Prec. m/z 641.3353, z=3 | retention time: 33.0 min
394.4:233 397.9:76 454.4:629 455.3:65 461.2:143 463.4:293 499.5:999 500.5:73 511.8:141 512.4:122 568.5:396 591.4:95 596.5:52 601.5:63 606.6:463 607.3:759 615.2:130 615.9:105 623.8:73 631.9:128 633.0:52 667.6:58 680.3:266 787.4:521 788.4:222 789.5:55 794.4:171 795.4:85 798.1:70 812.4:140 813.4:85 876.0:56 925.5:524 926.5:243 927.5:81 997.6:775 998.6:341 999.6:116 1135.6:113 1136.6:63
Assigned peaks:
591.4  y5+
787.4  y7+ +PV
394.4  y7++
997.6  y9+ +PI
499.5  y9++
812.4  b6+
925.5  b7+ +L
463.4  b7++
511.8  b8++ +P
1135.6  b9+ +I
568.5  b9++
794.4  b6-H2O+
788.4  y7+ M+1
813.4  b6+ M+1
926.5  b7+ M+1
998.6  y9+ M+1
1136.6  b9+ M+1
Matches:
#1 RYEFESLPIPVTLDDK [90%]
Mods: none | Elemental formula: C88H136N20O28 | Monoisotopic mass: 1920.9833 Da | Precursor mass error: +0.4 ppm | Backbone bonds with an ion: 5 of 15 | Precursor neutral mass: 1920.984 Da | Order not fixed by the main ion series: R1-S6, P10-V11, T12-K16

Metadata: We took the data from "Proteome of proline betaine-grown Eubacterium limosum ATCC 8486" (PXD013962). Material from Eubacterium limosum was analysed. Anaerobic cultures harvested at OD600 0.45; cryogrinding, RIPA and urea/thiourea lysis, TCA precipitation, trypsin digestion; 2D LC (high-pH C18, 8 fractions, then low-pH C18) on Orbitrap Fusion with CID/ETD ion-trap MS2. Experimental condition: strain: ATCC 8486; material: cells; medium: defined medium with 50 mM proline betaine; treatment: growth substrate proline betaine. Protease for the digest: trypsin. Mass spectrometer: Orbitrap Fusion. Fragments were measured at unit resolution, so match them within 0.5 m/z.